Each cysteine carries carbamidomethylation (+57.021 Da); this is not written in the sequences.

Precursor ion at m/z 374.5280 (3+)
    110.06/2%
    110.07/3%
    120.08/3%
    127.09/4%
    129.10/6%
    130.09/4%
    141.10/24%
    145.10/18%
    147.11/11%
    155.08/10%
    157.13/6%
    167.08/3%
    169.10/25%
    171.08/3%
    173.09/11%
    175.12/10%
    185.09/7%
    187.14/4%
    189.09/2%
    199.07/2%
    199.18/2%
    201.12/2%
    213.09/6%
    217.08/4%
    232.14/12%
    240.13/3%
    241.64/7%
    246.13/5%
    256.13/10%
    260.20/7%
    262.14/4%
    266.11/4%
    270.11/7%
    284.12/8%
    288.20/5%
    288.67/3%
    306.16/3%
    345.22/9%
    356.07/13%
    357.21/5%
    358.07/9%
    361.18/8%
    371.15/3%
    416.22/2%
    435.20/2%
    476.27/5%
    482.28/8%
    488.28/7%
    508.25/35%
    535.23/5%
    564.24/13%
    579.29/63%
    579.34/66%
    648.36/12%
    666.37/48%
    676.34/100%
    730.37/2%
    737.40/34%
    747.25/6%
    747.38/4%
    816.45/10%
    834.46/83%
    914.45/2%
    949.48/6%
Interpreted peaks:
834.46  y8
579.34  y5
666.37  y6
737.40  y7
169.10  internal PA
141.10  internal PA-CO
145.10  a2
648.36  y6-H2O
232.14  y2
173.09  b2
816.45  y8-H2O
155.08  b2-H2O
256.13  internal PAS
175.12  y1
345.22  y3
482.28  y4
284.12  internal DPA
241.64  y4 2+
185.09  internal SP
270.11  b3-H2O
213.09  internal DP
949.48  y9
217.08  internal TD
167.08  internal SP-H2O
371.15  internal DPAS
110.07  imm H
199.07  internal TD-H2O
189.09  internal TD-CO
Best match: ATDPASPHIGR
P(correct): 99%
Runners-up: n/a
Mods: none; Calculated monoisotopic mass: 1120.5625 Da; Precursor error: -0.3 ppm; Backbone bonds with an ion: 9 of 10; Species: Mus musculus; Precursor neutral mass: 1120.562 Da; Residues whose order the peaks leave open: A1-T2

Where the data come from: The sample was obtained from Mus musculus. Sample conditions: material: CD4+ effector T cells; extract: Strep-Tactin affinity purification of PD-1 complexes. Digestion: trypsin. The mass spectrometer used for acquisition was Orbitrap Fusion Lumos. These are deconvoluted peaks, so an ion of higher charge, the precursor included, can appear at its 1+ m/z.